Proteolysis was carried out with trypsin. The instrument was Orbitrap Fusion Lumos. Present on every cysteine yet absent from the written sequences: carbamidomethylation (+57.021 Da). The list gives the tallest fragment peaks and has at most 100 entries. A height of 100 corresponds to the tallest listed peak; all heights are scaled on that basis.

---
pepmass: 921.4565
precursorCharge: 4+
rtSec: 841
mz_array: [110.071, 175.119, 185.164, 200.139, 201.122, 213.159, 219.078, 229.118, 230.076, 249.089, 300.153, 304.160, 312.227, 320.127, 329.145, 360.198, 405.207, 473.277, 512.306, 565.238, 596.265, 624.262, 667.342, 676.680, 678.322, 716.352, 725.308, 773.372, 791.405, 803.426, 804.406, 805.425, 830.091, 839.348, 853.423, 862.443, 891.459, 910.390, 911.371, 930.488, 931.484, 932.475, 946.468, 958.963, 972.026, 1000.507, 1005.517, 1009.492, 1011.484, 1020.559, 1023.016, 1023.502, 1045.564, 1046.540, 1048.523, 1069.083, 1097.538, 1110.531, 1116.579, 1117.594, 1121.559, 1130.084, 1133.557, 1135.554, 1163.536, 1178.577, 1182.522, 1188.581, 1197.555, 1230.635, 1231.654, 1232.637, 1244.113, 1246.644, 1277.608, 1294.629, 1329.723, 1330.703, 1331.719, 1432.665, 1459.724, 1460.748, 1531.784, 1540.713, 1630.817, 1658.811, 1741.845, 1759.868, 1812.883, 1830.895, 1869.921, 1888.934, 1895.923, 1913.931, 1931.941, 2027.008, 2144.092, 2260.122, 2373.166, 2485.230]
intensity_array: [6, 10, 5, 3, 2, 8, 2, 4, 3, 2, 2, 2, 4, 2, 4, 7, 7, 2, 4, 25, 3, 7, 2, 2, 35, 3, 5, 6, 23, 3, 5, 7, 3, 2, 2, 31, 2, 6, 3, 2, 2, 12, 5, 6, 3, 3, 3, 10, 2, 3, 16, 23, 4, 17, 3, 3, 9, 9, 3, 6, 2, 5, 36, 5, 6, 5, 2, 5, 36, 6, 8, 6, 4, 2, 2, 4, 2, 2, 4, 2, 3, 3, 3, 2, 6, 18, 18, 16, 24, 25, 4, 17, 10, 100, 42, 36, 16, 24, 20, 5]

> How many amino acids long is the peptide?
Its length is 34 residues.

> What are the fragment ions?
175.119 -> y1+ +R; 304.160 -> y2+ +E; 405.207 -> y3+ +T; 565.238 -> y4+ +C; 678.322 -> y5+ +L; 791.405 -> y6+ +L; 862.443 -> y7+ +A; 1110.531 -> y9+ +TM[Oxidation]; 1197.555 -> y10+ +S; 229.118 -> b2+ +VE; 624.262 -> b5+ +EEH; 725.308 -> b6+ +T; 839.348 -> b7+ +N; 910.390 -> b8+ +A; 1294.629 -> b12+; 716.352 -> b13++ +H; 773.372 -> b15++ +GG; 1658.811 -> b16+ +L; 1759.868 -> b17+ +T; 1830.895 -> b18+ +A; 1931.941 -> b19+ +T; 1023.016 -> b20++ +L; 2144.092 -> b21+ +V; 2373.166 -> b23+ +DN; 1133.557 -> y10-CH4SO+; 1246.644 -> y11-CH4SO+; 2485.230 -> y23-NH3+; 1163.536 -> b11-H2O+; 1277.608 -> b12-NH3+; 1741.845 -> b17-H2O+; 1812.883 -> b18-H2O+; 1913.931 -> b19-H2O+; 2027.008 -> b20-H2O+; 1121.559 -> b22-NH3++; 1178.577 -> b23-NH3++; 201.122 -> a2+; 596.265 -> a5+; 1630.817 -> a16+; 185.164 -> int. LV-CO; 213.159 -> int. LV; 219.078 -> int. M[Oxidation]A; 230.076 -> int. DN; 249.089 -> int. TM[Oxidation]; 320.127 -> int. TM[Oxidation]A; 329.145 -> int. VDN; 110.071 -> imm H

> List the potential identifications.
VEEEHTNAIGTLHGGLTATLVDNISTM[Oxidation]ALLCTER - high, 99%

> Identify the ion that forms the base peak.
The peak at m/z 1913.931 is the ion b19-H2O+, which here means the first 19 residues (VEEEHTNAIGTLHGGLTAT), charge 1+ after loss of water.

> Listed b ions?
b2, b5, b6, b7, b8, b12, b13, b15, b16, b17, b18, b19, b20, b21 and b23.